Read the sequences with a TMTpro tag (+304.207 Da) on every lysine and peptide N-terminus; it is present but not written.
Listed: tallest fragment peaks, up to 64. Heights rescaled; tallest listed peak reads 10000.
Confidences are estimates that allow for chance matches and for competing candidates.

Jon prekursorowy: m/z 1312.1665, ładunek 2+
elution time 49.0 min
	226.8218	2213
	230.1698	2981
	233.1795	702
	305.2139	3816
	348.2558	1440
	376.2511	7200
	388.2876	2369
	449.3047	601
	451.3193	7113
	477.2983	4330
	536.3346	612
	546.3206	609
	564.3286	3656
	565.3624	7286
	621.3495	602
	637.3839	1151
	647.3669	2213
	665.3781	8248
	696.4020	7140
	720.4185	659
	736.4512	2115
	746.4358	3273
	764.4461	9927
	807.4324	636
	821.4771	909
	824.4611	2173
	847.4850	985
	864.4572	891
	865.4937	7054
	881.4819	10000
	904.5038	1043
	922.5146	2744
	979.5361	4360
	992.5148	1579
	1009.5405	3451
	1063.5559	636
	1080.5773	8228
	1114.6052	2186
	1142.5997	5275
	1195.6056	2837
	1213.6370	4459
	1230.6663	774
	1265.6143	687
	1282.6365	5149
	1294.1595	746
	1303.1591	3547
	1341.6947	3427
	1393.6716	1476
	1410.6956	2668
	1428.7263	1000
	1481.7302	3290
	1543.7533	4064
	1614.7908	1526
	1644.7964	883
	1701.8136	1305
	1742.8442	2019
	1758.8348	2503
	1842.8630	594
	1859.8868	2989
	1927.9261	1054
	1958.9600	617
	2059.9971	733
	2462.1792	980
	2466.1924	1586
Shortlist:
#1 ATSTVTGGYAQSDAQGQMNK (prob. 0.99)
Mods: only the fixed ones
Formula: C97[13C]14H181N27[15N]4O39S
Calculated mass: 2622.3205 Da
Explained intensity: 92%
Observed mass: 2622.318 Da
Cleavage: one end was not made by the enzyme
Order not fixed by the main ion series: none
Peak annotations: whole tag at 305.2139, a1 at 348.2558, b1 at 376.2511, a2 at 449.3047, y1 at 451.3193, b2 at 477.2983, a3 at 536.3346, b3-H2O at 546.3206, b3 at 564.3286, y2 at 565.3624, a4 at 637.3839, b4-H2O at 647.3669, b4 at 665.3781, y3 at 696.4020, a5 at 736.4512, b5-H2O at 746.4358, b5 at 764.4461, y4-NH3 at 807.4324, y4 at 824.4611, b6-H2O at 847.4850, y5-NH3 at 864.4572, b6 at 865.4937, y5 at 881.4819, b7-H2O at 904.5038, b7 at 922.5146, b8 at 979.5361, y6-NH3 at 992.5148, y6 at 1009.5405, y7-NH3 at 1063.5559, y7 at 1080.5773, a9 at 1114.6052, b9 at 1142.5997, y8 at 1195.6056, b10 at 1213.6370, y9-NH3 at 1265.6143, y9 at 1282.6365, prec-H2O 2+ at 1303.1591, b11 at 1341.6947, y10-NH3 at 1393.6716, y10 at 1410.6956, b12 at 1428.7263, y11 at 1481.7302, b13 at 1543.7533, b14 at 1614.7908, y12 at 1644.7964, y13 at 1701.8136, b15 at 1742.8442, y14 at 1758.8348, y15-NH3 at 1842.8630, y15 at 1859.8868, b17 at 1927.9261, y16 at 1958.9600, y17 at 2059.9971

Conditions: Cleavage enzyme: trypsin. Instrument | Orbitrap Fusion Lumos.